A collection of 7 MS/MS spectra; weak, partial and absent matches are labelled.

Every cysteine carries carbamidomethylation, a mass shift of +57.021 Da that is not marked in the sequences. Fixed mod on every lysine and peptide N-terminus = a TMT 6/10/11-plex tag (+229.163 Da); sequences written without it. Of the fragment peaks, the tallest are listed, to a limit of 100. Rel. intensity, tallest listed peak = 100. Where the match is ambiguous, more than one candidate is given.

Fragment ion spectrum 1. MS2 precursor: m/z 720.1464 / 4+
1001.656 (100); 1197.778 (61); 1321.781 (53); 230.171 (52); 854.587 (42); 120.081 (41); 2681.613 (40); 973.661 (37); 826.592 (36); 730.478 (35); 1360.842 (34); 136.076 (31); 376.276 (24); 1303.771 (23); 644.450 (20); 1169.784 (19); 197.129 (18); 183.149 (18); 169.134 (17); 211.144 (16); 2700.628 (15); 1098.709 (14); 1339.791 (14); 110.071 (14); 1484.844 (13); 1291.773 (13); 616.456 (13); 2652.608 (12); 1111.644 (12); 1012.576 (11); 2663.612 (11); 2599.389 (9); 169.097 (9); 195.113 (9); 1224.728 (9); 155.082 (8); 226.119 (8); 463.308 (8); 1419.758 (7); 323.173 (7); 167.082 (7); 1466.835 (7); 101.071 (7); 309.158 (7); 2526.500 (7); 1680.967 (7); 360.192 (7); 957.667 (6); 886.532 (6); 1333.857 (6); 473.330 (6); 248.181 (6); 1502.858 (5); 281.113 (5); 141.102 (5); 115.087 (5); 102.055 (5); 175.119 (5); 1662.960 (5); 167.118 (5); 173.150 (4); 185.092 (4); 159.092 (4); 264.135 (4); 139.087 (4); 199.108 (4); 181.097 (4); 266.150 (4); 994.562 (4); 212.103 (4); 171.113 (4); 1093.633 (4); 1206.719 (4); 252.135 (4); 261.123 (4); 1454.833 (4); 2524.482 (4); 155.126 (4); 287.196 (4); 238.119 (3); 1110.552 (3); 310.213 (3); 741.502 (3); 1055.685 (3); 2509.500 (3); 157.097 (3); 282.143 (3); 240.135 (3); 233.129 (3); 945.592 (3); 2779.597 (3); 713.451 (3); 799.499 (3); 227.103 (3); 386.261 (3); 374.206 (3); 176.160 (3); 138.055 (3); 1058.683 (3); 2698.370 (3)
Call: GKPIFPVYPLVGS[Phospho]SS[Phospho]PTRK (80%); or GKPIFPVYPLVGS[Phospho]S[Phospho]SPTRK (15%)
The doubt is over which residue is modified.
Annotation (first sequence): {"b5": 1001.656, "b7": 1197.778, "intact tag": 230.171, "b4": 854.587, "immonium F": 120.081, "a5": 973.661, "a4": 826.592, "y4": 730.478, "b8": 1360.842, "immonium Y": 136.076, "y1": 376.276, "b2": 644.450, "a7": 1169.784, "b6": 1098.709, "a2": 616.456, "y11-98": 1419.758, "internal PVY": 360.192, "y6-98": 886.532, "y8-98": 1110.552, "internal PLV": 310.213, "b3": 741.502, "y4-17": 713.451, "y5-98": 799.499, "internal YPL": 374.206}

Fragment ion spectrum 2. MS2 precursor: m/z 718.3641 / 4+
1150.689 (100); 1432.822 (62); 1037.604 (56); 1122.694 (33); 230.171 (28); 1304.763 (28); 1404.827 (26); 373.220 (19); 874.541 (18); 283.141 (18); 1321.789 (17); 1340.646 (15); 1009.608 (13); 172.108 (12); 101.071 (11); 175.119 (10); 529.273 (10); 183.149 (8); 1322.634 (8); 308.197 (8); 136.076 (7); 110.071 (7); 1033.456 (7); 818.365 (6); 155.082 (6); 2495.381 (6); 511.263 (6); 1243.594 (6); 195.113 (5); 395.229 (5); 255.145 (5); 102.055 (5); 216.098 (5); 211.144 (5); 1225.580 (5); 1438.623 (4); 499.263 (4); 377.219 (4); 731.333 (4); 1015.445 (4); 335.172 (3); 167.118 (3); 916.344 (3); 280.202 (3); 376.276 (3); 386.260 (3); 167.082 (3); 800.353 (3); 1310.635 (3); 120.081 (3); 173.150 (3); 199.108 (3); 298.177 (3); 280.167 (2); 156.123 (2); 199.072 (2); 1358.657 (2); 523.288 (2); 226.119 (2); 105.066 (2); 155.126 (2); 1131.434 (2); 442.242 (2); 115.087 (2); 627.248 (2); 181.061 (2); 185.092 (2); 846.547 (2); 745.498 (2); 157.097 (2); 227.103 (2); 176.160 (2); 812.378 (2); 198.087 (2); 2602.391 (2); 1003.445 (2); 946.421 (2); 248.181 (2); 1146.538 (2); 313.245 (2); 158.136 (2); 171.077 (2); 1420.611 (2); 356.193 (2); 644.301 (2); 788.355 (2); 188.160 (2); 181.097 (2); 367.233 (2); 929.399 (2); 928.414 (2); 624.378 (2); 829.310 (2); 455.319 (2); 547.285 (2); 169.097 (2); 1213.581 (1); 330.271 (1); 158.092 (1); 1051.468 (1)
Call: TGKEYIPGQPPLSQSSDSS[Phospho]PTR (90%); or TGKEYIPGQPPLSQSSDS[Phospho]SPTR (10%)
The doubt is over which residue is modified.
Chemical formula: C115[13C]8H199N30[15N]2O44P
Annotation (first sequence): {"b6": 1150.689, "b9": 1432.822, "b5": 1037.604, "a6": 1122.694, "intact tag": 230.171, "b8": 1304.763, "a9": 1404.827, "y3": 373.220, "b4": 874.541, "internal PGQ": 283.141, "y13-98": 1340.646, "a5": 1009.608, "immonium Q": 101.071, "y1": 175.119, "y5-98": 529.273, "internal IP-28": 183.149, "internal PPL": 308.197, "immonium Y": 136.076, "y10-98": 1033.456, "y8-98": 818.365, "internal PG": 155.082, "y12-98": 1243.594, "internal PP": 195.113, "internal PPLS": 395.229, "immonium E": 102.055, "internal SQ": 216.098, "internal IP": 211.144, "y13": 1438.623, "y7-98": 731.333, "internal PP-28": 167.118, "y8": 916.344, "internal PT": 199.108, "internal PLS": 298.177, "internal PLS-18": 280.167, "internal PPLSQ": 523.288, "internal QP": 226.119, "y10": 1131.434, "y4-98": 442.242, "y5": 627.248, "a4": 846.547, "b3": 745.498, "internal SQ-18": 198.087, "y9-98": 946.421, "y11-98": 1146.538, "y13-18": 1420.611, "y3-17": 356.193, "y6-98": 644.301, "internal PT-18": 181.097, "b7^2+": 624.378, "y7": 829.310, "y1-17": 158.092}

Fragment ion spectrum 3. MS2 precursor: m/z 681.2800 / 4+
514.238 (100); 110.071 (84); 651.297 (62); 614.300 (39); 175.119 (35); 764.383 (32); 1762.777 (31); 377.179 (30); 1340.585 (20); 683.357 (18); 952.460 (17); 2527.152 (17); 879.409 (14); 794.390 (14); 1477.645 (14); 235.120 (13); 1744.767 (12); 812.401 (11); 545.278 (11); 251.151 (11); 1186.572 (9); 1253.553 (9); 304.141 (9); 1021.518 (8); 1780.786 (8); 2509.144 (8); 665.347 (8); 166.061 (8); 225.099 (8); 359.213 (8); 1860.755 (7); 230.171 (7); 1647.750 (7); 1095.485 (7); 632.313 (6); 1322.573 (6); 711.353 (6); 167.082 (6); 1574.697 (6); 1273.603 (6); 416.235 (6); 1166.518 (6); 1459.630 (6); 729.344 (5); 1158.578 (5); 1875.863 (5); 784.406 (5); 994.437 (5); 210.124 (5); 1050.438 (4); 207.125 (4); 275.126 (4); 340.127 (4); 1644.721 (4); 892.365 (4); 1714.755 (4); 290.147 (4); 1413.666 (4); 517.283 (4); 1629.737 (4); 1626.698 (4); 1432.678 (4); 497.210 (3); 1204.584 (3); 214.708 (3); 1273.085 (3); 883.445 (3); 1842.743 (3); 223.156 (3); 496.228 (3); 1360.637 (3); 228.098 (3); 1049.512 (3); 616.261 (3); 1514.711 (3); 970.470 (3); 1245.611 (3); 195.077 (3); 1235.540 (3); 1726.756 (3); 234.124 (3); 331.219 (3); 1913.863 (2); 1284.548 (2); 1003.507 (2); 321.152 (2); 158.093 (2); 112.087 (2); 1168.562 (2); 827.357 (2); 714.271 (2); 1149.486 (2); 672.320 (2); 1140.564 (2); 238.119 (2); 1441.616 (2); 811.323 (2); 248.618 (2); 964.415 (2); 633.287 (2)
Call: EGES[Phospho]PTAS[Phospho]PHSSATDDLHHSDR (75%); or EGESPT[Phospho]AS[Phospho]PHSSATDDLHHSDR (20%)
The doubt is over which residue is modified.
Annotation (first sequence): {"y4": 514.238, "immonium H": 110.071, "y5": 651.297, "b4-98": 614.300, "y1": 175.119, "y6": 764.383, "y3": 377.179, "y12": 1340.585, "y7": 879.409, "y13": 1477.645, "internal PH": 235.120, "b6-98": 812.401, "b3": 545.278, "internal LH": 251.151, "y11": 1253.553, "internal HS": 225.099, "b1": 359.213, "b16-98": 1860.755, "intact tag": 230.171, "y9": 1095.485, "y12-18": 1322.573, "b5-98": 711.353, "y14": 1574.697, "b2": 416.235, "y10": 1166.518, "y13-18": 1459.630, "y8": 994.437, "b8-98": 1050.438, "internal PH-28": 207.125, "internal HH": 275.126, "internal HSD": 340.127, "b6-18": 892.365, "y16-98": 1714.755, "y2": 290.147, "a3": 517.283, "y4-17": 497.210, "b7-98": 883.445, "internal LH-28": 223.156, "y4-18": 496.228, "y11-18": 1235.540, "a1": 331.219, "b10-98": 1284.548, "y1-17": 158.093, "immonium R-17": 112.087, "y10-17": 1149.486, "y4-18^2+": 248.618, "y5-18": 633.287}

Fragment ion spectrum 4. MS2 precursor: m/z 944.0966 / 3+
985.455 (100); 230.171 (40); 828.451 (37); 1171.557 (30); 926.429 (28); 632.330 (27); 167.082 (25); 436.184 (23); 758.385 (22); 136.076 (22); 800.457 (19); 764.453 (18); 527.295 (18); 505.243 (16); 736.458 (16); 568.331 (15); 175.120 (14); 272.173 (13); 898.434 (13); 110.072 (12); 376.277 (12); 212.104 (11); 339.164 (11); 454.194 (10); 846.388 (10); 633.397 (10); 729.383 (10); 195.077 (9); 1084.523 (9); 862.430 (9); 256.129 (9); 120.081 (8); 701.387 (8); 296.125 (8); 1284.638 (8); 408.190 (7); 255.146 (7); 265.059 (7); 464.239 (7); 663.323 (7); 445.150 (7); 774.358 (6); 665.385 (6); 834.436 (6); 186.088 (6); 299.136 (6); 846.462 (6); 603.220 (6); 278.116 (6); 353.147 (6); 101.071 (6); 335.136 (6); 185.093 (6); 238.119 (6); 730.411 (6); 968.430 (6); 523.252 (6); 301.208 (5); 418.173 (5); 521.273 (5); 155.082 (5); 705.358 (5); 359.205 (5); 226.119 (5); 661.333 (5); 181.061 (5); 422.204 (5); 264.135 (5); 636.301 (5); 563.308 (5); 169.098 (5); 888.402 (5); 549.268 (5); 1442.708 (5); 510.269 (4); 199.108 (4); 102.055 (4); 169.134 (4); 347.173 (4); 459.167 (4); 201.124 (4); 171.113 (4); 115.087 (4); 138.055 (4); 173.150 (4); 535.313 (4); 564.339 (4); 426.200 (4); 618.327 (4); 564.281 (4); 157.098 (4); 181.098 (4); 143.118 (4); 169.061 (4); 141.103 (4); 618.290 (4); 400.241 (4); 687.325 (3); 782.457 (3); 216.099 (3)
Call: SM[Oxidation]VS[Phospho]PVPS[Phospho]PTGTISVPNSCPASPR (85%); or SM[Oxidation]VS[Phospho]PVPSPT[Phospho]GTISVPNSCPASPR (10%)
The doubt is over which residue is modified.
Chemical formula: C110[13C]4H191N30[15N]O44P2S2
Annotation (first sequence): {"y9": 985.455, "intact tag": 230.171, "b6-98": 828.451, "y11": 1171.557, "b6": 926.429, "b4-98": 632.330, "y5": 527.295, "y1": 175.120, "y2": 272.173, "a6": 898.434, "b5-98": 729.383, "y10": 1084.523, "b6-64": 862.430, "internal PTG": 256.129, "y12": 1284.638, "y2-17": 255.146, "b2": 464.239, "y7": 774.358, "internal PNS": 299.136, "internal PTG-18": 238.119, "y9-17": 968.430, "y3": 359.205, "b3": 563.308, "y8": 888.402, "y14": 1442.708, "y5-17": 510.269, "internal PNSC": 459.167, "a3": 535.313, "b2-64": 400.241, "y6": 687.325}

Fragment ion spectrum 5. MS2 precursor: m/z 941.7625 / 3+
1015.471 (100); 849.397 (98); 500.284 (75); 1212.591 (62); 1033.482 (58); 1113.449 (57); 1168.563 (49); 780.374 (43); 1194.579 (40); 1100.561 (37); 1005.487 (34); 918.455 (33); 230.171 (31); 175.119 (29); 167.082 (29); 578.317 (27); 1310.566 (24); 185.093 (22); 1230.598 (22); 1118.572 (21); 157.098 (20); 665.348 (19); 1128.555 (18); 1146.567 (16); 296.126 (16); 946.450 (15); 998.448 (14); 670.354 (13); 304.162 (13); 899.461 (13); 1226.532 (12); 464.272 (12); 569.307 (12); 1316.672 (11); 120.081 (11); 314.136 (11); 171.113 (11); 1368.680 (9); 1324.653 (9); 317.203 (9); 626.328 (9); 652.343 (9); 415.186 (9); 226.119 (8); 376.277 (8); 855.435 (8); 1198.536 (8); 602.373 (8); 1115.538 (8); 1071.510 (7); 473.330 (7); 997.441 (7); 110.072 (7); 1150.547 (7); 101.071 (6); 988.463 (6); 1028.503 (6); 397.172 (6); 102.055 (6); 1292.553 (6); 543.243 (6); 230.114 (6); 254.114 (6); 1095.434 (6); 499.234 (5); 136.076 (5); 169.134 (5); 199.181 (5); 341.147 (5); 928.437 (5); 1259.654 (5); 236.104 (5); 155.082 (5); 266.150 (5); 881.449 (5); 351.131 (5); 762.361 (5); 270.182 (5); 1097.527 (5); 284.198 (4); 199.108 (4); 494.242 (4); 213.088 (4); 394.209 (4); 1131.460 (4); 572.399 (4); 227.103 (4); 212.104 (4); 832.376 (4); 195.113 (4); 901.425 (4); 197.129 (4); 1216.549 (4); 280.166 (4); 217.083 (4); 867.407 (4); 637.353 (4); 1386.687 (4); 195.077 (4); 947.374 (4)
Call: SFNSDS[Phospho]PSIIGVPSETQTS[Phospho]PVER (95%)
Chemical formula: C111[13C]4H186N29[15N]O48P2
Annotation: {"b6-98": 849.397, "y4": 500.284, "y11-98": 1212.591, "b8-98": 1033.482, "b8-18": 1113.449, "b5": 780.374, "intact tag": 230.171, "y1": 175.119, "internal PS-18": 167.082, "b3": 578.317, "y11": 1310.566, "internal PS": 185.093, "internal GV": 157.098, "b4": 665.348, "b9-98": 1146.567, "internal PSE-18": 296.126, "b7-98": 946.450, "y6-98": 670.354, "y2": 304.162, "y8-98": 899.461, "b9-18": 1226.532, "b2": 464.272, "y5-98": 569.307, "b11-98": 1316.672, "immonium F": 120.081, "internal PSE": 314.136, "internal IG": 171.113, "y13-98": 1368.680, "b1": 317.203, "internal PSET": 415.186, "y10-98": 1115.538, "y8": 997.441, "immonium Q": 101.071, "y9-98": 1028.503, "immonium E": 102.055, "y11-18": 1292.553, "internal PSETQ": 543.243, "internal TQ": 230.114, "internal VP-28": 169.134, "b10-98": 1259.654, "b5-18": 762.361, "internal IGV": 270.182, "internal IIG": 284.198, "b8": 1131.460, "internal TQ-18": 212.104, "internal VP": 197.129, "internal SE": 217.083, "a4": 637.353, "b6": 947.374}

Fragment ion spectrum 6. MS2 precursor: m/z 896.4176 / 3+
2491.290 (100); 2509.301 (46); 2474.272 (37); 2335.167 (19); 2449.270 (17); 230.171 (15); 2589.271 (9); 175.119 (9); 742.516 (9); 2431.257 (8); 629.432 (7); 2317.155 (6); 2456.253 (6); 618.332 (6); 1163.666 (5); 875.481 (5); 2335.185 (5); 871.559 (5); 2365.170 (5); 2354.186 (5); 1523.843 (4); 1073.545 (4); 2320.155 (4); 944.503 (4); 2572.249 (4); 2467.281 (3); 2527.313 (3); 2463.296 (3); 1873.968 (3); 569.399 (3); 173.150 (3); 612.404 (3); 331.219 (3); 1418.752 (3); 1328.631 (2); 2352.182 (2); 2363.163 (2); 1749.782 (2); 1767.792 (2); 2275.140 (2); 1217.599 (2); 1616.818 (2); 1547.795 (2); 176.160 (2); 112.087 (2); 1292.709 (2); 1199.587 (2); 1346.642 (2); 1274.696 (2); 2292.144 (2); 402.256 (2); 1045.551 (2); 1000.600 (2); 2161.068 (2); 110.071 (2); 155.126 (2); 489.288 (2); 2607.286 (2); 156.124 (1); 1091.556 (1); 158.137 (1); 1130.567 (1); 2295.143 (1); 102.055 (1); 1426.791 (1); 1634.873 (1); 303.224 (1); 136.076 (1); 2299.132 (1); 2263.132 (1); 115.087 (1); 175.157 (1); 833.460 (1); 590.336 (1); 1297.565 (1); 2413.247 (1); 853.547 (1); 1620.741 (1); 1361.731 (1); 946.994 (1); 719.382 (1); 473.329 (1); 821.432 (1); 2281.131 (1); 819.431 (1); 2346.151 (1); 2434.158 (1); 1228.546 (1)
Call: TASETRS[Phospho]EGS[Phospho]EYEEIPKR (99%)
Chemical formula: C101[13C]8H179N27[15N]2O45P2
Annotation: {"intact tag": 230.171, "y1": 175.119, "y4": 742.516, "y3": 629.432, "b4": 618.332, "y7": 1163.666, "b6": 875.481, "y5": 871.559, "b8-98": 1073.545, "b7-98": 944.503, "y3-17": 612.404, "b1": 331.219, "y10-98": 1418.752, "y11-98": 1547.795, "immonium R-17": 112.087, "y8": 1292.709, "y8-18": 1274.696, "b2": 402.256, "y6": 1000.600, "b3": 489.288, "b9-98": 1130.567, "immonium E": 102.055, "a1": 303.224, "immonium Y": 136.076, "a4": 590.336, "b10-98": 1297.565, "y5-18": 853.547, "y9-98": 1361.731, "b5": 719.382, "b9": 1228.546}

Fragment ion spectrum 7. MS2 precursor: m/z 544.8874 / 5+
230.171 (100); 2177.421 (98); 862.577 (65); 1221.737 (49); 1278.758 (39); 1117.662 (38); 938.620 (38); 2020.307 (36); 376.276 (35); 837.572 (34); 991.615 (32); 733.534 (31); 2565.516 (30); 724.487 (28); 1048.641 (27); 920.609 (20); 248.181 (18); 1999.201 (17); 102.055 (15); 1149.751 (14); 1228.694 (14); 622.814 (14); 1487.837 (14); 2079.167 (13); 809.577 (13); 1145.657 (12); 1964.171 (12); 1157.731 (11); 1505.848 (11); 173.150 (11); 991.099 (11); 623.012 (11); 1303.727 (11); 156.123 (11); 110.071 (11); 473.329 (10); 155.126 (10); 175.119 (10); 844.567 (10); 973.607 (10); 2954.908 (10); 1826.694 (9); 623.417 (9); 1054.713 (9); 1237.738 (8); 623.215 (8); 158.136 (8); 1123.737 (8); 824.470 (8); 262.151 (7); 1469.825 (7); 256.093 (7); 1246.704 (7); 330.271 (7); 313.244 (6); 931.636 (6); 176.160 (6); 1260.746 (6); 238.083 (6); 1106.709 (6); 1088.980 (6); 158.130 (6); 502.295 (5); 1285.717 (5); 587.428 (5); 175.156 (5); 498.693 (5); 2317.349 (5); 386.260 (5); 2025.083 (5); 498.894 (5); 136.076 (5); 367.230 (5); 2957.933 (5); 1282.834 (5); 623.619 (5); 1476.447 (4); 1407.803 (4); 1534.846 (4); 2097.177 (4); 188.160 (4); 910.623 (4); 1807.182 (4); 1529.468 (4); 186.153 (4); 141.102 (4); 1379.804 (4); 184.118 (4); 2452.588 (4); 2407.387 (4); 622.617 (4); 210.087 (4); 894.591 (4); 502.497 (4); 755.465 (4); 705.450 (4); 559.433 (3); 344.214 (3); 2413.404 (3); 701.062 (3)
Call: HKLTVS[Phospho]DGES[Phospho]GEEKK (99%)
Chemical formula: C100[13C]16H196N24[15N]4O41P2
Annotation: {"intact tag": 230.171, "y3": 862.577, "b7-98": 1221.737, "b8-98": 1278.758, "y6-98": 1117.662, "b4": 938.620, "y1": 376.276, "b3": 837.572, "y4": 991.615, "y2": 733.534, "b2": 724.487, "y5": 1048.641, "b4-18": 920.609, "immonium E": 102.055, "a3": 809.577, "y8-98": 1303.727, "immonium H": 110.071, "y3-18": 844.567, "y4-18": 973.607, "y7-98": 1246.704, "b6-98": 1106.709, "b1": 367.230, "b9-98": 1407.803, "a4": 910.623, "b1^2+": 184.118}

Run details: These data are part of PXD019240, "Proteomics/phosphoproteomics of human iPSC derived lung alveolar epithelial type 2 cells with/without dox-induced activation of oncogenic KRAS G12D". The sample was obtained from Homo sapiens. Cleavage enzyme: trypsin. Tandem mass spectra were obtained on Q Exactive HF-X. Where isotope peaks gave a fragment's charge, it was converted to its singly charged m/z.